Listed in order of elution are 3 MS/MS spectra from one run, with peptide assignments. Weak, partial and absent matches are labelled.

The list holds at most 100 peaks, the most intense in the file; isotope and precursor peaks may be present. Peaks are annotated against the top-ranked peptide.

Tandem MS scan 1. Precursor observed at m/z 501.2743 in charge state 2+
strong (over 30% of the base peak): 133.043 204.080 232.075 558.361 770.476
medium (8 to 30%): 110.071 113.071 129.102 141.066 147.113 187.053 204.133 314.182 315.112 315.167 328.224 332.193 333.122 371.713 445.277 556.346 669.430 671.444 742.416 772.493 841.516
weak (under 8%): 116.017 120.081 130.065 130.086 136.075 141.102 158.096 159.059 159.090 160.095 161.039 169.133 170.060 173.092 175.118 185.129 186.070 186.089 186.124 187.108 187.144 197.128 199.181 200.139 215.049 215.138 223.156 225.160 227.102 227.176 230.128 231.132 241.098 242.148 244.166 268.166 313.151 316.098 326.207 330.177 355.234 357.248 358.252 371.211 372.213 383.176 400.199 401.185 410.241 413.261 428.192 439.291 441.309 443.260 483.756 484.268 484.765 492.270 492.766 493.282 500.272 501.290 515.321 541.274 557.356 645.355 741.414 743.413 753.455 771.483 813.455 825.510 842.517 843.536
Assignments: {"129.102": "y1-H2O", "130.086": "y1-NH3", "133.043": "a1", "147.113": "y1", "186.124": "y2-H2O", "187.108": "y2-NH3", "204.133": "y2", "314.182": "y3-H2O", "315.167": "y3-NH3", "328.224": "internal TIL", "332.193": "y3", "355.234": "internal LLQ", "441.309": "internal TILL", "445.277": "y4", "492.270": "precursor-H2O^2+", "558.361": "y5", "671.444": "y6", "772.493": "y7", "841.516": "y8", "842.517": "y8 M+1"}
Leading candidate: C[Carbamidomethyl]S[Dehydrated]TILLQGK
ID confidence: high
Modified residues: carbamidomethylation on C1 and dehydration on S2; Bond coverage: 8 of 8; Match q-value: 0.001; From protein: Sodium/potassium-transporting ATPase subunit alpha-3 (ATP1A3, P13637)

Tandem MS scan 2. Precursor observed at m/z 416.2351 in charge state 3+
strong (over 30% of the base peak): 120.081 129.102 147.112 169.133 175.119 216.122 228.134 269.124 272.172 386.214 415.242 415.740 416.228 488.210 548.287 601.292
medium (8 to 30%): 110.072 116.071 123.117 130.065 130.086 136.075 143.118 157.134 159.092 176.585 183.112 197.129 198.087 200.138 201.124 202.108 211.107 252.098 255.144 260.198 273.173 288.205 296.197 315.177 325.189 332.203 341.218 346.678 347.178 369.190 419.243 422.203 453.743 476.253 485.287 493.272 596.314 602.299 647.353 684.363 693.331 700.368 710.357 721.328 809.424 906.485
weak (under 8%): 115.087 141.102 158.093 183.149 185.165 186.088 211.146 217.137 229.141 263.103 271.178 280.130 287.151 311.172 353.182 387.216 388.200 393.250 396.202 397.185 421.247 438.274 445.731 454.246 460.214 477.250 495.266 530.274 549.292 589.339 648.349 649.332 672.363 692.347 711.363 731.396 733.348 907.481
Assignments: {"158.093": "y1-NH3", "175.119": "y1", "200.138": "a2", "211.107": "b2-NH3", "228.134": "b2", "255.144": "y2-NH3", "272.172": "y2", "273.173": "y2 M+1", "311.172": "internal PVN", "325.189": "internal NIP", "341.218": "b3", "369.190": "y3-NH3", "386.214": "y3", "387.216": "y3 M+1", "421.247": "b4-NH3", "422.203": "internal PVNQ[Ammonia-loss]", "438.274": "b4", "453.743": "y8^2+", "454.246": "y8^2+ M+1", "485.287": "y4", "596.314": "y5", "693.331": "y6-NH3", "710.357": "y6", "711.363": "y6 M+1", "809.424": "y7", "906.485": "y8", "907.481": "y8 M+1"}
Leading candidate: LNIPVNQ[Ammonia-loss]VNPR
ID confidence: low
Not ruled out: LNIPVN[Ammonia-loss]QVNPR [very low]
Same sequence; the site is what is uncertain.

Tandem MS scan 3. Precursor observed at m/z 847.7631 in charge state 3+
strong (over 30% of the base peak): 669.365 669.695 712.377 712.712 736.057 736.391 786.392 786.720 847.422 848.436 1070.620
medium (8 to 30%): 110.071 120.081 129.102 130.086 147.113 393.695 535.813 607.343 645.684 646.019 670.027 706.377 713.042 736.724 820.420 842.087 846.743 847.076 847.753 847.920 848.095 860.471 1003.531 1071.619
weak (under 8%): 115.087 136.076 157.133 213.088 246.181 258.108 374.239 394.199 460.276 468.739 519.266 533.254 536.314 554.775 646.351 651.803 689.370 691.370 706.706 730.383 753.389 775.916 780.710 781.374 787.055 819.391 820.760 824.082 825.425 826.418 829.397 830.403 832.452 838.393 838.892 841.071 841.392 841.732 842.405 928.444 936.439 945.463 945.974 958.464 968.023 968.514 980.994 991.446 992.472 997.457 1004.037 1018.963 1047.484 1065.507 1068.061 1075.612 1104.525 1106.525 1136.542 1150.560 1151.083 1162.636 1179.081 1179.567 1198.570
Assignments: {"110.071": "imm. H", "129.102": "y1-H2O", "130.086": "y1-NH3", "147.113": "y1", "157.133": "a2", "246.181": "y2", "374.239": "y3", "535.813": "y10^2+", "536.314": "y10^2+ M+1", "736.057": "y20^3+", "736.391": "y20^3+ M+1", "736.724": "y20^3+ M+2", "775.916": "y14^2+", "786.392": "y21^3+", "786.720": "y21^3+ M+1", "787.055": "y21^3+ M+2", "824.082": "y22^3+", "832.452": "y15^2+", "841.392": "b15^2+", "842.087": "precursor-NH3^3+", "860.471": "y8", "968.023": "y17^2+", "991.446": "b9", "1003.531": "y18^2+", "1004.037": "y18^2+ M+1", "1018.963": "b19-H2O^2+", "1068.061": "y19^2+", "1070.620": "y10", "1071.619": "y10 M+1", "1179.081": "y21^2+"}
Leading candidate: ALC[Trioxidation]AEADRLQQSHPLSASQIQVK
ID confidence: high
Modified residues: trioxidation on C3; Bond coverage: 13 of 22; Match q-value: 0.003; From protein: Spectrin alpha chain, non-erythrocytic 1 (Sptan1, P16546)

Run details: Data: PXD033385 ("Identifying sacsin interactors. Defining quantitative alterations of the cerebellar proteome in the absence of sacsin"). Species listed for the study: Homo sapiens and Mus musculus. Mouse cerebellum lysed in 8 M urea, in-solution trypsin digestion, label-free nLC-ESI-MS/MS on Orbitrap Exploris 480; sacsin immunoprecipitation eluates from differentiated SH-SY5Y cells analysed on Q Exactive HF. Recorded for this sample: strain: C57BL/6; material: cerebellum; genotype: Sacs knockout; extract: whole tissue lysate (8 M urea); method: Orbitrap Exploris 480. Proteolysis: trypsin. The experiment used HCD for fragmentation.